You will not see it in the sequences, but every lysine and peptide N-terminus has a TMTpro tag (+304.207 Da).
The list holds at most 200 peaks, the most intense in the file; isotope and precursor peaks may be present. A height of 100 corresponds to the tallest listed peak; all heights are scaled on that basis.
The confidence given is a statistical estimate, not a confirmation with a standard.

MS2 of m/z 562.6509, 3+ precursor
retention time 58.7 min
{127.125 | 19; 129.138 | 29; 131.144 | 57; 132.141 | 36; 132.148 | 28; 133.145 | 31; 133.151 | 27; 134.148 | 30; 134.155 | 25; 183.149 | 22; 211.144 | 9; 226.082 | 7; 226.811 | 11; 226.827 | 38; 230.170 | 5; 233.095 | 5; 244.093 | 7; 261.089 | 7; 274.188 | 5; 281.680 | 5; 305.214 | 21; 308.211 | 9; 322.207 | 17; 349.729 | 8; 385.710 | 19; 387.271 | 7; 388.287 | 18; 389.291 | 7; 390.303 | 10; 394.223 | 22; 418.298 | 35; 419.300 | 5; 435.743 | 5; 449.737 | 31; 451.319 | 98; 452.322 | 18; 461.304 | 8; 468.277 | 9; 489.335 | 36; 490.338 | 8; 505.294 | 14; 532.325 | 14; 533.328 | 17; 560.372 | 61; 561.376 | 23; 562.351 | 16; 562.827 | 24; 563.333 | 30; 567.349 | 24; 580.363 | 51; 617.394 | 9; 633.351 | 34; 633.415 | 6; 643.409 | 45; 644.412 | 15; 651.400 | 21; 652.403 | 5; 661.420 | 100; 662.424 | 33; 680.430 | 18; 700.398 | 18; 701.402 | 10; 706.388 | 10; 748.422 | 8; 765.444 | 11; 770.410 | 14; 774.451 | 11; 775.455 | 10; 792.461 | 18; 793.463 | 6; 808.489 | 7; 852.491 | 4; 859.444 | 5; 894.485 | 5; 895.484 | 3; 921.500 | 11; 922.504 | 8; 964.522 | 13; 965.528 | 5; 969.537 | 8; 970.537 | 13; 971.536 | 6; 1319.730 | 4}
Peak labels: y1 +K 451.319, y2 +Q(deam) 580.363, y3 +A 651.400, y4 +N 765.444, y5 +E 894.485, b1 +I 418.298, b2 +A 489.335, b3 +A 560.372, b4 +T 661.420, b5 +M 792.461, b6 +E 921.500, y2-H2O 562.351, y4-NH3 748.422, b4-H2O 643.409, b5-H2O 774.451, a1 390.303, internal EN-H2O 226.082, internal TM 233.095, internal EN 244.093, internal ME 261.089, whole tag 305.214, reporter ion 127.125, reporter ion 129.138, reporter ion 131.144, reporter ion 132.141, reporter ion 132.148, reporter ion 133.145, reporter ion 133.151, reporter ion 134.148, reporter ion 134.155, b1 iso1 419.300, y1 iso1 452.322, b2 iso1 490.338, b3 iso1 561.376, b4-H2O iso1 644.412, y3 iso1 652.403, b4 iso1 662.424, b5-H2O iso1 775.455, b5 iso1 793.463, y5 iso1 895.484, b6 iso1 922.504
Ranking:
- IAATMENAQ(deam)K [99%]
Formula: C60[13C]14H126N14[15N]4O23S; Theoretical neutral mass: 1684.9315 Da; Matched intensity: 64%; Observed mass: 1684.931 Da; Order taken from the database: none

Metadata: The protease used was trypsin. Source instrument: Orbitrap Fusion Lumos.